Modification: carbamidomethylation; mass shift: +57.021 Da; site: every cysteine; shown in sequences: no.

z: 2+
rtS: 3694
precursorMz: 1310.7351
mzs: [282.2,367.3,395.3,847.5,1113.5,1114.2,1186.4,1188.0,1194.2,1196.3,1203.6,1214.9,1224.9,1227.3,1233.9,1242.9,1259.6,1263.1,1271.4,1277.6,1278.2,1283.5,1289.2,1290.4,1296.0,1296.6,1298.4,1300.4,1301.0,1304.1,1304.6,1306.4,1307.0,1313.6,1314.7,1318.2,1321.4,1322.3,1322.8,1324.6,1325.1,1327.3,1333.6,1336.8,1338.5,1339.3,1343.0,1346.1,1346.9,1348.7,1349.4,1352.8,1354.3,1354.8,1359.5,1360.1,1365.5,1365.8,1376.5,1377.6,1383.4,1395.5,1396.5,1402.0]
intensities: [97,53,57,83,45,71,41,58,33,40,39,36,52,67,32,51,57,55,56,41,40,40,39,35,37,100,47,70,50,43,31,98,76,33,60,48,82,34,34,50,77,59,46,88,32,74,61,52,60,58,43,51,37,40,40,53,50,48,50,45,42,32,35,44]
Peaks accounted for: 847.5: y8, 1259.6: y12, 282.2: b3, 395.3: b4
Proposed sequence: APIIPISAQSGLNVDALIGSIESNIK [about even]
Observed mass: 2619.456 Da

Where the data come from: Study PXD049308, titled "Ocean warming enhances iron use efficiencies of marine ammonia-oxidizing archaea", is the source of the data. Species sampled: Nitrosopumilus maritimus SCM1. The study asks how growth temperature and iron availability interact to shape iron requirements and iron use efficiency in the marine ammonia-oxidizing archaeon Nitrosopumilus maritimus SCM1. Cultures were grown at 23, 27 and 32 °C under low-iron (250 nM) and high-iron (1.25 µM) conditions, and whole-cell proteomes were compared. Conditions of this sample: strain: SCM1; material: whole cells; medium: trace metal clean medium with 1 mM ammonia. Proteolysis was carried out with trypsin. Tandem mass spectra were obtained on Orbitrap Fusion. Fragments were measured at unit resolution, so match them within 0.5 m/z.